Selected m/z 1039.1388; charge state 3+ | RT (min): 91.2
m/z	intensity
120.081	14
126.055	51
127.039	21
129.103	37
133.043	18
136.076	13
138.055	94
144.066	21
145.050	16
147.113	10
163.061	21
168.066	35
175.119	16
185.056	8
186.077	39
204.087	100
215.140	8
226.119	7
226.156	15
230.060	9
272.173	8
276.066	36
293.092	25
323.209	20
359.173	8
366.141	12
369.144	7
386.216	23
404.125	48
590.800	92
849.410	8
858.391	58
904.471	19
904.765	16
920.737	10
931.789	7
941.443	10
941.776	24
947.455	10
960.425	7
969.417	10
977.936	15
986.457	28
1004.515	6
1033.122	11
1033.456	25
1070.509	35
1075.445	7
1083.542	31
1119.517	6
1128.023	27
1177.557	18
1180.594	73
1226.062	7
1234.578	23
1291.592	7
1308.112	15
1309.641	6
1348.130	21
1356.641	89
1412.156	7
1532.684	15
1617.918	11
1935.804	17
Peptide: C[Carbamidomethyl]DQPFNVDC[Carbamidomethyl]GDRTELQPPKPNSQC[Carbamidomethyl]PR
Posterior probability: 0.99
Not ruled out: -
Mods: carbamidomethylation on C1, carbamidomethylation on C9 and carbamidomethylation on C24 | Share of listed intensity explained: 52% | Backbone bonds with an ion: 13 of 25 | Protein: Chitin-binding type-2 domain-containing protein (101739926, A0A8R2AIH9) | Location: 65-90 | Taxon: Bombyx mori
Annotation:
mz,ion
120.081,F immonium
133.043,a1
175.119,y1
226.119,internal-QP
226.156,internal-PK
272.173,y2
276.066,b2
323.209,internal-PPK
359.173,internal-PFN
404.125,b3
590.800,y10^2+
858.391,y7
904.471,y15^2+
904.765,y23^3+
947.455,y24^3+
1033.122,p-18^3+
1033.456,p-17^3+
1070.509,y18^2+
1083.542,y9
1119.517,y19-17^2+
1128.023,y19^2+
1177.557,y20^2+
1180.594,y10
1234.578,y21^2+
1308.112,y22^2+
1348.130,y23-17^2+
1356.641,y23^2+
1412.156,y24-17^2+
1935.804,b16

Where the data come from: Taxon: Bombyx mori. Sample details: extract: HILIC glycopeptide enrichment, trypsin in-solution digest. Peptides were produced with trypsin as the protease. Acquisition: HCD on Q Exactive HF.